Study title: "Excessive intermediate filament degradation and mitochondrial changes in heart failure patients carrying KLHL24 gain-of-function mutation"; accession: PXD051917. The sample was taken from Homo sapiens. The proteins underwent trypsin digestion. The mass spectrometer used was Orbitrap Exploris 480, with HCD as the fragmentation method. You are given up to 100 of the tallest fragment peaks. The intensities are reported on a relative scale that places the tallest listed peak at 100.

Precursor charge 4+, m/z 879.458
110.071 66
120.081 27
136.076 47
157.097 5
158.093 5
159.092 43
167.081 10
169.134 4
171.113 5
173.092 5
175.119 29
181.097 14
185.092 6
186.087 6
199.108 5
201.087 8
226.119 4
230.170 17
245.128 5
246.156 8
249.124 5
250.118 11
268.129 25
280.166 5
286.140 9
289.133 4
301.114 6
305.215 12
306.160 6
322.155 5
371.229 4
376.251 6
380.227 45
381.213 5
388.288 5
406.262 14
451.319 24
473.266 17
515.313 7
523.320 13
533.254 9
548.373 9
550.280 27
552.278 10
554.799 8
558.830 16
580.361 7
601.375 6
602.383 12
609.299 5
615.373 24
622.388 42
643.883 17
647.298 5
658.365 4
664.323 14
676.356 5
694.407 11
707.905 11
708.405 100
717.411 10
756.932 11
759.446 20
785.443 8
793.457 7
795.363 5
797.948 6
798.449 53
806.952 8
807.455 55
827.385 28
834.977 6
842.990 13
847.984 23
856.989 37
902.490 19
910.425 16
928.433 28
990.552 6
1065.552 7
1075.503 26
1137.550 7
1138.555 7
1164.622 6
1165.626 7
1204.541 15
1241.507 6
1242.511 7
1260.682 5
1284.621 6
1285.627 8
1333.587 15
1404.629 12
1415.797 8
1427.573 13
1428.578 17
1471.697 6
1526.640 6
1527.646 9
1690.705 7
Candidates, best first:
- (+304.21)-EK(+304.21)YSIGEPTVPSTLAEEFTYNPFMR [secure]
Modified residues: a TMTpro tag on the N-terminus and a TMTpro tag on K2; Chemical formula: C148[13C]14H246N32[15N]4O48S; Calculated monoisotopic mass: 3513.7987 Da; Explained intensity: 55%; Bonds covered: 18 of 24; Source protein: Hydroxyacylglutathione hydrolase, mitochondrial (HAGH, Q16775); Precursor neutral mass: 3513.803 Da; Residues the ladder does not order: E1-Y3, P11-L14, P22-F23
Explained peaks: imm F at 120.081, imm Y at 136.076, PS-CO internal at 157.097, y1-NH3 at 158.093, PS-H2O internal at 167.081, IG internal at 171.113, AE-CO internal at 173.092, y1 at 175.119, PT-H2O internal at 181.097, PS internal at 185.092, PT internal at 199.108, AE internal at 201.087, PF internal at 245.128, FT internal at 249.124, PST-H2O internal at 268.129, PST internal at 286.140, y2-NH3 at 289.133, cleaved tag at 305.215, y2 at 306.160, a1 at 406.262, b3^2 at 515.313, y4-NH3 at 533.254, y4 at 550.280, b4^2 at 558.830, b5^2 at 615.373, b6^2 at 643.883, y5-NH3 at 647.298, y5 at 664.323, b7^2 at 708.405, b8^2 at 756.932, b9-H2O^2 at 798.449, b9^2 at 807.455, y6 at 827.385, b10-H2O^2 at 847.984, b10^2 at 856.989, y7-H2O at 910.425, y7 at 928.433, b13-H2O^2 at 990.552, y8 at 1075.503, y9 at 1204.541, y10 at 1333.587, y11 at 1404.629, b7 at 1415.797
Probable co-eluting peptide: (+304.21)-AFVHWYVGEGMEEGEFSEAR, 3+, precursor 878.75. Ions: y2 at 246.156, b2 at 523.320, y5 at 609.299, b3 at 622.388, b4 at 759.446, y7 at 795.363, y11 at 1241.507, y13 at 1427.573, y14 at 1526.640